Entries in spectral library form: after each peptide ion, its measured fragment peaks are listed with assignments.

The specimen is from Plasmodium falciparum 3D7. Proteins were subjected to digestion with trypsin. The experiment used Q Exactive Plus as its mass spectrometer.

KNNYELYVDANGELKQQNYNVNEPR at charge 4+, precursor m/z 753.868
100.076	23	?
103.055	5	?
110.061	9	?
119.050	5	?
120.081	96	?
127.087	13	?
129.103	21	?
136.076	67	imm. Y
145.098	42	?
173.093	32	?
175.120	4	y1
187.145	5	?
207.113	8	?
215.139	7	?
221.129	18	?
235.109	10	?
235.145	7	?
244.166	5	?
263.103	11	?
272.172	19	y2
277.156	5	?
287.100	9	?
302.151	12	?
369.216	11	?
515.255	10	y4
566.366	6	?
571.256	10	?
597.324	8	?
614.330	9	y5
649.294	6	b5
666.811	14	?
684.338	7	?
712.354	11	?
712.972	7	?
713.328	7	?
715.357	5	?
728.377	13	y6
729.370	5	?
731.328	14	?
762.381	20	b6
795.853	21	?
851.868	7	?
852.383	6	?
860.374	39	?
875.414	11	?
891.428	5	y7
902.441	6	?
909.393	9	?
917.888	73	?
925.444	19	b7
929.438	5	?
986.448	10	y17-NH3++
986.964	6	?
991.421	64	?
991.922	100	?
994.966	6	y17++
995.985	5	b17-NH3++
1004.470	5	?
1005.474	7	y8
1042.451	5	?
1073.478	9	?
1133.527	5	y9
1139.534	7	b9
1261.577	8	y10
Probability correct: 0.99

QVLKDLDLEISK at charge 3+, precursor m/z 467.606
102.056	8	imm. E
120.081	8	?
129.103	76	y1-H2O
130.087	19	y1-NH3
131.082	31	?
136.076	9	?
138.091	5	?
141.103	5	?
147.113	33	y1
159.077	25	?
159.092	9	?
173.129	5	int. IS-CO
182.129	18	?
183.113	37	int. IS-H2O
187.145	6	?
199.108	5	?
200.140	13	a2
201.124	100	int. IS
204.135	7	?
210.124	13	b2-H2O
211.108	5	b2-NH3
213.124	5	?
215.139	10	int. LE-CO
216.135	15	y2-H2O
229.119	26	int. DL
234.145	64	y2
242.186	9	int. LK
243.134	12	int. LE
258.145	5	?
283.668	9	b5-H2O++
323.210	7	b3-H2O
326.214	9	?
344.147	9	int. DLD
347.229	36	y3
357.213	6	int. LKD
358.161	22	int. DLE
367.198	5	?
390.213	13	?
397.725	5	b7-H2O++
455.596	5	?
458.262	19	y4-H2O
461.602	42	parent-H2O+++
472.244	12	int. KDLD
476.273	34	y4
480.284	5	?
503.299	7	?
530.799	9	y9++
549.307	6	?
566.327	7	b5-H2O
567.315	30	b5-NH3
574.336	13	?
585.330	7	?
587.344	6	y10++
589.356	35	y5
675.383	28	?
680.400	9	b6-NH3
686.371	5	y6-H2O
704.383	47	y6
774.451	12	?
794.441	5	b7-H2O
795.427	25	b7-NH3
817.474	6	y7
932.496	17	y8
1036.565	6	b9-H2O
Probability correct: 0.99

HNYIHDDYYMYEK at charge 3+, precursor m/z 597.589
102.056	7	imm. E
104.053	6	imm. M
110.072	100	imm. H
119.050	3	?
120.081	4	?
129.103	26	y1-H2O
130.087	20	y1-NH3
136.076	57	imm. Y
147.113	26	y1
173.092	3	?
173.129	6	?
175.120	3	?
187.145	6	?
201.087	3	?
207.092	4	?
207.113	7	?
210.026	3	?
235.084	3	b2-NH3
240.135	6	?
249.097	3	?
250.119	5	int. NY-CO
252.109	15	b2
253.093	4	int. HD
258.145	15	y2-H2O
267.116	6	int. YM-CO
276.156	7	y2
278.115	5	int. NY
293.114	4	int. YE
295.112	5	int. YM
319.166	3	?
333.162	12	b5++
368.122	3	int. HDD
381.214	3	?
390.675	11	b6++
394.125	5	int. DDY
397.163	7	b3-H2O
415.173	17	b3
439.222	11	y3
442.162	3	int. DYY
448.189	38	b7++
500.263	6	a4
515.724	19	?
528.258	24	b4
529.721	31	b8++
557.193	3	int. DDYY
570.261	9	y4
591.921	3	?
611.253	23	b9++
632.253	8	y9++
676.775	5	b10++
732.345	3	?
733.322	6	y5
788.889	4	?
794.447	3	?
827.351	3	y12++
895.372	4	b7
896.387	8	y6
994.535	3	?
1011.419	6	y7
1058.439	7	b8
1126.445	10	y8
1221.498	7	b9
1263.504	6	y9
1352.545	3	b10
Probability correct: 0.99

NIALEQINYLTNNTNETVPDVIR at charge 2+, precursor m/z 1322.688
157.134	2	int. IA-CO
175.119	11	y1
185.129	5	int. IA
200.140	10	a2
213.088	2	int. PD
228.135	20	b2
240.098	2	int. EQ-H2O
243.134	2	int. LE
258.109	3	int. EQ
271.177	3	a3
288.204	5	y2
299.172	24	b3
312.156	2	int. VPD
314.171	3	int. ALE
339.168	2	?
356.191	2	int. QIN
371.193	6	int. LEQ
387.272	15	y3
412.256	9	b4
428.215	2	?
442.229	4	int. ALEQ
502.300	2	y4
513.305	2	a5
523.288	2	b5-H2O
524.273	3	b5-NH3
541.300	8	b5
555.314	3	?
558.330	2	?
582.329	2	y5-NH3
598.328	1	?
599.352	100	y5
651.345	2	b6-H2O
652.334	5	b6-NH3
669.357	11	b6
698.421	10	y6
754.448	2	a7
761.387	2	?
765.416	3	b7-NH3
782.443	9	b7
799.470	10	y7
832.426	2	?
879.457	2	b8-NH3
896.485	3	b8
928.511	5	y8
1025.501	2	?
1042.547	9	y9
1059.550	8	b9
1143.599	6	y10
1155.590	2	?
1172.634	3	b10
1240.620	2	y11-NH3
1257.646	8	y11
1354.680	2	?
1371.690	11	y12
1455.719	3	y13-NH3
1472.737	17	y13
1568.807	2	y14-NH3
1585.825	13	y14
1748.887	6	y15
1845.905	3	b16
1862.933	12	y16
1976.029	4	y17
1977.973	1	?
2104.086	2	y18
Probability correct: 0.99

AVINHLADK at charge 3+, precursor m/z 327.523
103.055	7	?
110.072	25	imm. H
120.081	100	?
129.103	54	y1-H2O
130.087	42	y1-NH3
136.076	13	?
141.102	7	?
143.118	100	a2
147.113	61	y1
156.102	6	?
171.113	19	b2
175.119	9	?
176.107	6	?
183.113	14	?
185.165	16	?
187.144	16	?
201.124	59	?
211.108	7	?
221.129	6	?
223.157	6	?
226.118	5	?
228.135	7	?
229.118	5	?
235.083	11	?
235.108	8	?
244.130	5	y2-H2O
244.166	14	?
251.104	7	?
251.150	15	?
252.110	21	?
260.197	6	?
262.140	15	y2
273.087	5	?
292.164	17	y5++
295.153	22	?
310.176	21	?
318.144	5	?
332.159	5	?
333.178	18	y3
340.673	8	y6-NH3++
343.234	6	?
346.138	6	?
348.166	14	?
349.186	21	y6++
365.194	28	int. INH
397.214	13	y7-NH3++
405.728	18	y7++
407.236	9	?
425.203	16	?
428.289	7	?
432.743	5	?
433.251	5	?
436.227	5	?
437.214	8	int. HLAD
440.289	13	?
444.282	14	?
446.263	22	y4
478.278	5	int. INHL
508.281	30	?
551.258	8	?
583.321	22	y5
605.327	6	?
680.338	8	y6-NH3
697.365	28	y6
Probability correct: 0.99

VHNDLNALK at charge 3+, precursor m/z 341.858
102.056	6	?
103.055	7	?
110.072	18	imm. H
120.081	100	?
129.103	63	y1-H2O
130.087	34	y1-NH3
136.076	9	?
141.066	5	?
147.113	53	y1
157.134	7	?
158.093	8	int. NA-CO
165.103	3	?
166.061	15	?
169.061	3	?
186.088	15	int. NA
197.614	4	?
206.116	6	?
209.141	7	a2
212.103	3	?
220.109	12	?
230.078	2	int. ND
233.606	10	b4++
234.124	2	?
237.135	49	b2
240.135	2	?
242.187	3	y2-H2O
252.110	6	int. HN
254.150	6	?
258.632	5	?
260.197	21	y2
267.146	6	?
267.638	9	?
276.148	7	?
276.173	2	?
282.145	3	?
294.182	8	?
299.172	9	int. LNA
305.199	2	?
315.166	2	?
331.234	18	y3
349.125	5	?
350.110	3	?
351.177	15	b3
367.137	25	int. HND
374.686	3	?
391.199	4	?
395.131	6	?
408.224	7	?
428.251	30	y4-NH3
430.218	3	?
438.734	7	?
445.278	24	y4
448.194	4	b4-H2O
449.182	4	b4-NH3
466.206	78	b4
480.222	2	int. HNDL
518.275	2	?
519.252	9	?
536.283	3	?
551.300	4	?
579.290	6	b5
651.307	4	?
731.343	3	?
748.365	6	?
Probability correct: 0.99